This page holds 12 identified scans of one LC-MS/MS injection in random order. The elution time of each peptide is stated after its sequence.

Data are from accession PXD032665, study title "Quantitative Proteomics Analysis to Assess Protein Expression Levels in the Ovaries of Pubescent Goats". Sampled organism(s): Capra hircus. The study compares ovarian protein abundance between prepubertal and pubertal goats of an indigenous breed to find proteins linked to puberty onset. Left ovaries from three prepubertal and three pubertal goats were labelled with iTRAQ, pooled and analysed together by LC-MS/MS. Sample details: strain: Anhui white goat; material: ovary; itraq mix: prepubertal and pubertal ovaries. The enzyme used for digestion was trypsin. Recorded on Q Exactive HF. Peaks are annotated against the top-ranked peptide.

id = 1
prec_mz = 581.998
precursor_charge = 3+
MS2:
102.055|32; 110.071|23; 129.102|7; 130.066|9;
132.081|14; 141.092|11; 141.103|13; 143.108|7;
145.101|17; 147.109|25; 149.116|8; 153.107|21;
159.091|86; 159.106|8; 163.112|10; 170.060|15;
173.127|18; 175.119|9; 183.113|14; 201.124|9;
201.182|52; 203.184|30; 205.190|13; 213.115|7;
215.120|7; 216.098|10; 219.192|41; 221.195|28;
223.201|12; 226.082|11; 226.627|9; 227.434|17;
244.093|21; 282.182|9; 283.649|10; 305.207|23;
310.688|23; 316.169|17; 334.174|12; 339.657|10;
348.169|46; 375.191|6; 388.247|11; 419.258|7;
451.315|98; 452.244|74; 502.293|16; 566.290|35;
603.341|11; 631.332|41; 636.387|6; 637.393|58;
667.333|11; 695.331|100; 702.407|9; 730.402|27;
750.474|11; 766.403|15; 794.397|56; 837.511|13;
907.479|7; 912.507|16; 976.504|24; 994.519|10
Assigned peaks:
| m/z | ion |
|---|---|
| 451.315 | y1 +K(+304.21) |
| 637.393 | y2 +W |
| 750.474 | y3 +L |
| 837.511 | y4 +S |
| 419.258 | y4(2+) |
| 452.244 | b1 +(+304.21)-M(+15.99) |
| 566.290 | b2 +N |
| 695.331 | b3 +E |
| 794.397 | b4 +V |
| 907.479 | b5 +I |
| 994.519 | b6 +S |
| 310.688 | y2-NH3(2+) |
| 502.293 | b2-CH4SO |
| 631.332 | b3-CH4SO |
| 730.402 | b4-CH4SO |
| 976.504 | b6-H2O |
| 667.333 | a3 |
| 766.403 | a4 |
| 173.127 | int IS-CO |
| 183.113 | int IS-H2O |
| 201.124 | int IS |
| 216.098 | int NE-CO |
| 226.082 | int NE-H2O |
| 244.093 | int NE |
| 102.055 | immonium E |
| 159.091 | immonium W |
Candidates:
1. (+304.21)-M(+15.99)NEVISLWK(+304.21) [0.99]
Retention time: 46.4 min

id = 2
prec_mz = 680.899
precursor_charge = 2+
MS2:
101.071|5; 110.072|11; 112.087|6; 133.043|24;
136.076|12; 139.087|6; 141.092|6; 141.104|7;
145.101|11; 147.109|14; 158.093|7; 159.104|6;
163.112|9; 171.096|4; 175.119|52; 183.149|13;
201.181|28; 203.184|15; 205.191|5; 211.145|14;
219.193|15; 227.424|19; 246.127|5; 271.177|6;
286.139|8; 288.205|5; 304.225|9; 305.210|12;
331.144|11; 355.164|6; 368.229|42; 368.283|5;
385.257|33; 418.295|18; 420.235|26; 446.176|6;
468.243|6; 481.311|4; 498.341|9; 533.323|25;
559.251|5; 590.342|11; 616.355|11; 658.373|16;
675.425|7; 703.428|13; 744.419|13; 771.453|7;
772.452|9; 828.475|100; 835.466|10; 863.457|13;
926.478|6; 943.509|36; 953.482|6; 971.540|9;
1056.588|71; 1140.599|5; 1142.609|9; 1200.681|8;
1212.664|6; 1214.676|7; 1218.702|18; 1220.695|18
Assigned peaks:
| m/z | ion |
|---|---|
| 175.119 | y1 +R |
| 288.205 | y2 +L |
| 385.257 | y3 +P |
| 498.341 | y4 +I |
| 658.373 | y5 +C(+57.02) |
| 771.453 | y6 +L |
| 828.475 | y7 +G |
| 943.509 | y8 +D |
| 418.295 | b1 +(+304.21)-L |
| 533.323 | b2 +D |
| 590.342 | b3 +G |
| 703.428 | b4 +L |
| 863.457 | b5 +C(+57.02) |
| 158.093 | y1-NH3 |
| 271.177 | y2-NH3 |
| 368.229 | y3-NH3 |
| 481.311 | y4-NH3 |
| 926.478 | y8-NH3 |
| 835.466 | a5 |
| 183.149 | int IP-CO |
| 211.145 | int IP |
| 286.139 | int DGL |
| 331.144 | int GLC(+57.02) |
| 112.087 | immonium R-NH3 |
| 133.043 | immonium C(cam) |
| 305.210 | intact tag |
Candidates:
1. (+304.21)-LDGLC(+57.02)IPLR [0.99]
Retention time: 51.3 min

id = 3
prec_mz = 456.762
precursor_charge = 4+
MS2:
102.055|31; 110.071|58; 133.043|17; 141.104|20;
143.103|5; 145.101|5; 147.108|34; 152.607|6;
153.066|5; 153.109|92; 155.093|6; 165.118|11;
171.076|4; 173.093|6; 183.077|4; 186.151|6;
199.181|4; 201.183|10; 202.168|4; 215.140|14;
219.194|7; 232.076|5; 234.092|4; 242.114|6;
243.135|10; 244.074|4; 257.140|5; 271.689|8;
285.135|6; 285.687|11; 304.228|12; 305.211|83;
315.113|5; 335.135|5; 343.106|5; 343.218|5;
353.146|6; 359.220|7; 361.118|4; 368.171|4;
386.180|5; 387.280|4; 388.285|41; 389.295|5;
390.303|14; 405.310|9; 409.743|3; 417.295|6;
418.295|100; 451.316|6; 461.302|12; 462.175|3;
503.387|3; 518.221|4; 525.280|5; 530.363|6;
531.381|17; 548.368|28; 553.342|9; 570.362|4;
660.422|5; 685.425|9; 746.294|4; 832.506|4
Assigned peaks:
| m/z | ion |
|---|---|
| 548.368 | y2 +K(+304.21)P |
| 685.425 | y3 +H |
| 343.218 | y3(2+) |
| 832.506 | y4 +F |
| 418.295 | b1 +(+304.21)-L |
| 531.381 | b2 +L |
| 660.422 | b3 +E |
| 530.363 | y2-H2O |
| 390.303 | a1 |
| 503.387 | a2 |
| 343.106 | int EAC(+57.02)-H2O |
| 361.118 | int EAC(+57.02) |
| 368.171 | int TFH-H2O |
| 386.180 | int TFH |
| 102.055 | immonium E |
| 110.071 | immonium H |
| 133.043 | immonium C(cam) |
| 305.211 | intact tag |
Candidates:
1. (+304.21)-LLEAC(+57.02)TFHK(+304.21)P [0.98]
Retention time: 40.2 min

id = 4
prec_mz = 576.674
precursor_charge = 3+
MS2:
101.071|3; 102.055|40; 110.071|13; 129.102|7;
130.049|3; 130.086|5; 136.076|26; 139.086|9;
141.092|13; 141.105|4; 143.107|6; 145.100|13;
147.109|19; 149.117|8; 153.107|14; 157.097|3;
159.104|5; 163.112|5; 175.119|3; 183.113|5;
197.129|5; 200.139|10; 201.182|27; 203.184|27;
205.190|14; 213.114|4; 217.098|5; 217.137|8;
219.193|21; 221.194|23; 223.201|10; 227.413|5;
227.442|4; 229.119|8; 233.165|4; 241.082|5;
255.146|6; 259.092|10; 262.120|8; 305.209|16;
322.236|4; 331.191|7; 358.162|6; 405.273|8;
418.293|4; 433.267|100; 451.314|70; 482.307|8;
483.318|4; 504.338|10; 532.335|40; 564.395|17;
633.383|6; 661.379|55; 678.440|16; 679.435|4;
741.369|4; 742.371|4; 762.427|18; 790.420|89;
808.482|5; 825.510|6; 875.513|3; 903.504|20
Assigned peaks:
| m/z | ion |
|---|---|
| 451.314 | y1 +K(+304.21) |
| 564.395 | y2 +L |
| 678.440 | y3 +N |
| 825.510 | y4 +F |
| 433.267 | b1 +(+304.21)-Q |
| 532.335 | b2 +V |
| 661.379 | b3 +E |
| 790.420 | b4 +E |
| 903.504 | b5 +I |
| 808.482 | y4-NH3 |
| 405.273 | a1 |
| 504.338 | a2 |
| 633.383 | a3 |
| 762.427 | a4 |
| 875.513 | a5 |
| 241.082 | int EE-H2O |
| 259.092 | int EE |
| 101.071 | immonium Q |
| 102.055 | immonium E |
| 305.209 | intact tag |
Candidates:
1. (+304.21)-QVEEIFNLK(+304.21) [0.99]
Retention time: 49.8 min

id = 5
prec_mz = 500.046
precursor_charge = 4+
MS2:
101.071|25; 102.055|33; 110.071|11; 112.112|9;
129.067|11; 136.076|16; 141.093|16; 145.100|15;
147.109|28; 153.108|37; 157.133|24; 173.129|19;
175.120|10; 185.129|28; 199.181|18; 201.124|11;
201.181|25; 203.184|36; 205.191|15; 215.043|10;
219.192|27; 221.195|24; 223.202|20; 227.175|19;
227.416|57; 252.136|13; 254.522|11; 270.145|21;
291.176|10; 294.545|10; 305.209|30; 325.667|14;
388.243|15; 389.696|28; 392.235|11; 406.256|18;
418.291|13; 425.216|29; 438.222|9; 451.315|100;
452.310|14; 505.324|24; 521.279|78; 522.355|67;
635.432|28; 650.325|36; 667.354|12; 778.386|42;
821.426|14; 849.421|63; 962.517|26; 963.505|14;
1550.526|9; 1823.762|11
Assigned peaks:
| m/z | ion |
|---|---|
| 451.315 | y1 +K(+304.21) |
| 522.355 | y2 +A |
| 635.432 | y3 +L |
| 406.256 | b1 +(+304.21)-T |
| 521.279 | b2 +D |
| 650.325 | b3 +E |
| 778.386 | b4 +Q |
| 849.421 | b5 +A |
| 962.517 | b6 +L |
| 505.324 | y2-NH3 |
| 821.426 | a5 |
| 101.071 | immonium Q |
| 102.055 | immonium E |
| 305.209 | intact tag |
Candidates:
1. (+304.21)-TDEQALLSSILAK(+304.21) [0.99]
Retention time: 55.1 min

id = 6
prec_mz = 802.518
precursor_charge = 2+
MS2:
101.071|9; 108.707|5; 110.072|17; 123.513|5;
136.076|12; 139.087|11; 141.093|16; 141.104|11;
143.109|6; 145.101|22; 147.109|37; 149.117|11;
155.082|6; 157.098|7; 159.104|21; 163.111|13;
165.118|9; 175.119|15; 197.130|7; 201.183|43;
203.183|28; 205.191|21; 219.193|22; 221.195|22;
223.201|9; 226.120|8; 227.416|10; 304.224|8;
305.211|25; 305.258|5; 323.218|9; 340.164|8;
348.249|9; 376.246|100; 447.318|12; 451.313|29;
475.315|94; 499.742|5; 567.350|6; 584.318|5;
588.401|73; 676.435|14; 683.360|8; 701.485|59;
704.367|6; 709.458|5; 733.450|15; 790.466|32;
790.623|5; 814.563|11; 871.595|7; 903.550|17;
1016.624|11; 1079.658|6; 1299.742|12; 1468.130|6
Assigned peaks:
| m/z | ion |
|---|---|
| 451.313 | y1 +K(+304.21) |
| 676.435 | y3 +PQ |
| 733.450 | y4 +G |
| 790.466 | y5 +G |
| 903.550 | y6 +I |
| 1016.624 | y7 +L |
| 376.246 | b1 +(+304.21)-A |
| 475.315 | b2 +V |
| 588.401 | b3 +I |
| 701.485 | b4 +L |
| 814.563 | b5 +I |
| 871.595 | b6 +G |
| 348.249 | a1 |
| 447.318 | a2 |
| 155.082 | int GP |
| 101.071 | immonium Q |
| 305.211 | intact tag |
Candidates:
1. (+304.21)-AVILIGGPQK(+304.21) [0.99]
Retention time: 43.6 min

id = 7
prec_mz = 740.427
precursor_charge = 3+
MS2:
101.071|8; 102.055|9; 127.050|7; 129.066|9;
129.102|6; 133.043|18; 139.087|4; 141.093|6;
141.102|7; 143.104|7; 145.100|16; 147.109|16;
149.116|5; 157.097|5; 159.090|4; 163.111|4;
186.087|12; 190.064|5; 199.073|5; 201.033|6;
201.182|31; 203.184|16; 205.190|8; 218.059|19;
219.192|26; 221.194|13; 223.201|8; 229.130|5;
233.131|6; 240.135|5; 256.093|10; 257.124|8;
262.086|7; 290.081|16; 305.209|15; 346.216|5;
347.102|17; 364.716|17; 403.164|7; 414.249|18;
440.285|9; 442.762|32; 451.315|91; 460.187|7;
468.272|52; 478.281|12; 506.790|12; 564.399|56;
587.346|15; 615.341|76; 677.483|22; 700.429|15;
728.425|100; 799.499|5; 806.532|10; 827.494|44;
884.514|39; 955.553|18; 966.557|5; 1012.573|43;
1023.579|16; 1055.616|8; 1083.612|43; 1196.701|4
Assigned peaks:
| m/z | ion |
|---|---|
| 451.315 | y1 +K(+304.21) |
| 564.399 | y2 +L |
| 677.483 | y3 +L |
| 806.532 | y4 +E |
| 966.557 | y5 +C(+57.02) |
| 1023.579 | y6 +G |
| 468.272 | b1 +(+304.21)-Y |
| 615.341 | b2 +F |
| 728.425 | b3 +L |
| 827.494 | b4 +V |
| 884.514 | b5 +G |
| 955.553 | b6 +A |
| 1012.573 | b7 +G |
| 1083.612 | b8 +A |
| 1196.701 | b9 +I |
| 587.346 | a2 |
| 700.429 | a3 |
| 799.499 | a4 |
| 1055.616 | a8 |
| 101.071 | int GA-CO |
| 129.066 | int GA |
| 129.102 | int VG-CO |
| 157.097 | int VG |
| 186.087 | int GAG |
| 190.064 | int GC(+57.02)-CO |
| 218.059 | int GC(+57.02) |
| 257.124 | int GAGA |
| 262.086 | int C(+57.02)E-CO |
| 290.081 | int C(+57.02)E |
| 347.102 | int GC(+57.02)E |
| 403.164 | int C(+57.02)EL |
| 460.187 | int IGC(+57.02)E |
| 102.055 | immonium E |
| 133.043 | immonium C(cam) |
| 305.209 | intact tag |
Candidates:
1. (+304.21)-YFLVGAGAIGC(+57.02)ELLK(+304.21) [0.99]
Retention time: 57.6 min

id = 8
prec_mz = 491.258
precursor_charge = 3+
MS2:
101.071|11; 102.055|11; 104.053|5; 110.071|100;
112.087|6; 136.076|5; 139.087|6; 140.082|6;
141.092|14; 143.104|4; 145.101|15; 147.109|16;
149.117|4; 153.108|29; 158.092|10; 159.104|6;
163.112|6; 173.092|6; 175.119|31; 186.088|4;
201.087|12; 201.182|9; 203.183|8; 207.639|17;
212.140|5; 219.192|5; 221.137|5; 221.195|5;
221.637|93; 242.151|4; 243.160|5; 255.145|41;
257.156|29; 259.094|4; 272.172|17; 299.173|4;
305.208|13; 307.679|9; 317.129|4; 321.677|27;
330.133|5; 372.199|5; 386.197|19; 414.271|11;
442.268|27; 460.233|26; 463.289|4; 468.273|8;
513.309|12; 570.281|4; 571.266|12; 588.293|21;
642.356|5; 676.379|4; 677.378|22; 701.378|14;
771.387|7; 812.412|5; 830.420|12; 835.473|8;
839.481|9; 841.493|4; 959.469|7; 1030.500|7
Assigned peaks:
| m/z | ion |
|---|---|
| 175.119 | y1 +R |
| 272.172 | y2 +P |
| 460.233 | y4 +GM |
| 588.293 | y5 +Q |
| 701.378 | y6 +L |
| 830.420 | y7 +E |
| 959.469 | y8 +E |
| 1030.500 | y9 +A |
| 442.268 | b1 +(+304.21)-H |
| 221.637 | b1(2+) |
| 513.309 | b2 +A |
| 257.156 | b2(2+) |
| 642.356 | b3 +E |
| 321.677 | b3(2+) |
| 771.387 | b4 +E |
| 386.197 | b4(2+) |
| 158.092 | y1-NH3 |
| 255.145 | y2-NH3 |
| 571.266 | y5-NH3 |
| 812.412 | y7-H2O |
| 414.271 | a1 |
| 173.092 | int AE-CO |
| 186.088 | int QG |
| 201.087 | int AE |
| 242.151 | int LQ |
| 259.094 | int EE |
| 299.173 | int LQG |
| 317.129 | int QGM |
| 101.071 | immonium Q |
| 102.055 | immonium E |
| 104.053 | immonium M |
| 110.071 | immonium H |
| 112.087 | immonium R-NH3 |
Candidates:
1. (+304.21)-HAEELQGMPR [0.99]
Retention time: 26.2 min

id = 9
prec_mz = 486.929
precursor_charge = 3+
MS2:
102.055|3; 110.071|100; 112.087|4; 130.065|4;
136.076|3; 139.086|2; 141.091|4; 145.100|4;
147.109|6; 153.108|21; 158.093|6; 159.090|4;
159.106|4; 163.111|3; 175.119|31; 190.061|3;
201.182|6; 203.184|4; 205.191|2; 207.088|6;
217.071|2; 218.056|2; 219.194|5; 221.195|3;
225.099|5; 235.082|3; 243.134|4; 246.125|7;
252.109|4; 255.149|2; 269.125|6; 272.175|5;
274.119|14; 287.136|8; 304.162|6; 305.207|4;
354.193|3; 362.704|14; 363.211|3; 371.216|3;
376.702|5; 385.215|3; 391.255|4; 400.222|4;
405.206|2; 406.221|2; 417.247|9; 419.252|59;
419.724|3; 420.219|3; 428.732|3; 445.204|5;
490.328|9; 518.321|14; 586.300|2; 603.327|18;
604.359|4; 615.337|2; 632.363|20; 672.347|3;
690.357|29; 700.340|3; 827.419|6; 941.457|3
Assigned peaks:
| m/z | ion |
|---|---|
| 175.119 | y1 +R |
| 304.162 | y2 +E |
| 417.247 | y3 +I |
| 603.327 | y4 +W |
| 690.357 | y5 +S |
| 827.419 | y6 +H |
| 941.457 | y7 +N |
| 419.252 | b1 +(+304.21)-N |
| 518.321 | b2 +V |
| 632.363 | b3 +N |
| 385.215 | b4(2+) +H |
| 428.732 | b5(2+) +S |
| 158.093 | y1-NH3 |
| 287.136 | y2-NH3 |
| 400.222 | y3-NH3 |
| 586.300 | y4-NH3 |
| 672.347 | y5-H2O |
| 405.206 | y6-H2O(2+) |
| 615.337 | b3-NH3 |
| 376.702 | b4-NH3(2+) |
| 419.724 | b5-H2O(2+) |
| 420.219 | b5-NH3(2+) |
| 391.255 | a1 |
| 490.328 | a2 |
| 207.088 | int HS-H2O |
| 225.099 | int HS |
| 243.134 | int IE |
| 246.125 | int SW-CO |
| 252.109 | int NH |
| 274.119 | int SW |
| 102.055 | immonium E |
| 110.071 | immonium H |
| 112.087 | immonium R-NH3 |
| 159.090 | immonium W |
Candidates:
1. (+304.21)-NVNHSWIER [0.99]
Retention time: 28.1 min

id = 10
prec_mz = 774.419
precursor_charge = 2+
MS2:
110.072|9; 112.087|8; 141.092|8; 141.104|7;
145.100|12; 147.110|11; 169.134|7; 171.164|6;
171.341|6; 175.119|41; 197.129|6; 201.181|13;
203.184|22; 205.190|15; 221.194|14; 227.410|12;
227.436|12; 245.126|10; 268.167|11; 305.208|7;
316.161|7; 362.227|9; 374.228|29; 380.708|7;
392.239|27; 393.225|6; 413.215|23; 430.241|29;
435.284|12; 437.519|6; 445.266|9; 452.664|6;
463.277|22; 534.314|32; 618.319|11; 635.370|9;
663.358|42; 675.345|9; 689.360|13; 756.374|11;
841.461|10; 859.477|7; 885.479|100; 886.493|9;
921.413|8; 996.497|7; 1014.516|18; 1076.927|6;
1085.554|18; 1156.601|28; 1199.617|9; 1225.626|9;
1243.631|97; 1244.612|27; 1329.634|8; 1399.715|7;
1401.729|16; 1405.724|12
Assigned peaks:
| m/z | ion |
|---|---|
| 175.119 | y1 +R |
| 430.241 | y4 +PAS |
| 618.319 | y6 +ST |
| 689.360 | y7 +A |
| 885.479 | y9 +PV |
| 1014.516 | y10 +E |
| 1085.554 | y11 +A |
| 1156.601 | y12 +A |
| 392.239 | b1 +(+304.21)-S |
| 463.277 | b2 +A |
| 534.314 | b3 +A |
| 663.358 | b4 +E |
| 859.477 | b6 +PV |
| 245.126 | y2-NH3 |
| 316.161 | y3-NH3 |
| 413.215 | y4-NH3 |
| 996.497 | y10-H2O |
| 445.266 | b2-H2O |
| 841.461 | b6-H2O |
| 435.284 | a2 |
| 169.134 | int PV-CO |
| 197.129 | int PV |
| 112.087 | immonium R-NH3 |
Candidates:
1. (+304.21)-SAAEPVASTPASR [0.99]
Retention time: 24.2 min

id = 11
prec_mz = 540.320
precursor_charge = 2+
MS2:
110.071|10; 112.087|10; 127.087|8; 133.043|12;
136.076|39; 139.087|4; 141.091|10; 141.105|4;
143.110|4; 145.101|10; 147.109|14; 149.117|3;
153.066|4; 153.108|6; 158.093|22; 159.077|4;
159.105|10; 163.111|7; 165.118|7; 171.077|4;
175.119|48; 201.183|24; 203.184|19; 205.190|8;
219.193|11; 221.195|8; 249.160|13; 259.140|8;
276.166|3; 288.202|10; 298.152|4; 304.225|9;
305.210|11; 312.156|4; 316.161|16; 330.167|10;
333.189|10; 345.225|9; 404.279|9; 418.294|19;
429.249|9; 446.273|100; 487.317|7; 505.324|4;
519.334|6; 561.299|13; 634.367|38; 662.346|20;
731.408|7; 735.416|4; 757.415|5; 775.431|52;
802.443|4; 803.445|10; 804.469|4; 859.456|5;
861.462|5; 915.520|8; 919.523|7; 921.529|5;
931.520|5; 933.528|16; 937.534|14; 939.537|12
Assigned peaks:
| m/z | ion |
|---|---|
| 175.119 | y1 +R |
| 276.166 | y2 +T |
| 333.189 | y3 +G |
| 446.273 | y4 +I |
| 561.299 | y5 +D |
| 662.346 | y6 +T |
| 418.294 | b1 +(+304.21)-L |
| 634.367 | b3 +TD |
| 804.469 | b5 +IG |
| 158.093 | y1-NH3 |
| 259.140 | y2-NH3 |
| 316.161 | y3-NH3 |
| 429.249 | y4-NH3 |
| 312.156 | int TDI-H2O |
| 330.167 | int TDI |
| 112.087 | immonium R-NH3 |
Candidates:
1. (+304.21)-LTDIGTR [0.99]
Retention time: 32.6 min

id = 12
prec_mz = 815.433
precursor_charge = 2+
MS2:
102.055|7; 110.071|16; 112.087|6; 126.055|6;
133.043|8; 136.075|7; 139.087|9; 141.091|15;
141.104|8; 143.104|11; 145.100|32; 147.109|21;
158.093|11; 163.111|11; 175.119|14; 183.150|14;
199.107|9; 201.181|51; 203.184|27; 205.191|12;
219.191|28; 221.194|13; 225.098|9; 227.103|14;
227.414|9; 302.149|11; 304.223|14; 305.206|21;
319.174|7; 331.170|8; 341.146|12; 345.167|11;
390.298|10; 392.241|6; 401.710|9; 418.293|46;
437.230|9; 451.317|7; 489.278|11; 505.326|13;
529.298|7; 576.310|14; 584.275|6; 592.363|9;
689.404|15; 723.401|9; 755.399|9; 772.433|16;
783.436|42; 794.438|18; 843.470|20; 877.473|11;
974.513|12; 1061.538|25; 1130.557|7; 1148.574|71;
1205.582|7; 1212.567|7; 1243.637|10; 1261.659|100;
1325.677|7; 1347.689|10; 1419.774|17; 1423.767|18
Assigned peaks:
| m/z | ion |
|---|---|
| 175.119 | y1 +R |
| 319.174 | y3 +SG |
| 489.278 | y5 +GL |
| 576.310 | y6 +S |
| 689.404 | y7 +I |
| 1212.567 | y12 |
| 418.293 | b1 +(+304.21)-L |
| 505.326 | b2 +S |
| 592.363 | b3 +S |
| 723.401 | b4 +M |
| 794.438 | b5 +A |
| 158.093 | y1-NH3 |
| 302.149 | y3-NH3 |
| 772.433 | y8-CH4SO |
| 843.470 | y9-CH4SO |
| 974.513 | y10-CH4SO |
| 1061.538 | y11-CH4SO |
| 1148.574 | y12-CH4SO |
| 877.473 | b6-CH4SO |
| 390.298 | a1 |
| 783.436 | p-CH4SO(2+) |
| 112.087 | immonium R-NH3 |
Candidates:
1. (+304.21)-LSSMAM(+15.99)ISGLSGR [0.99]
Retention time: 46.7 min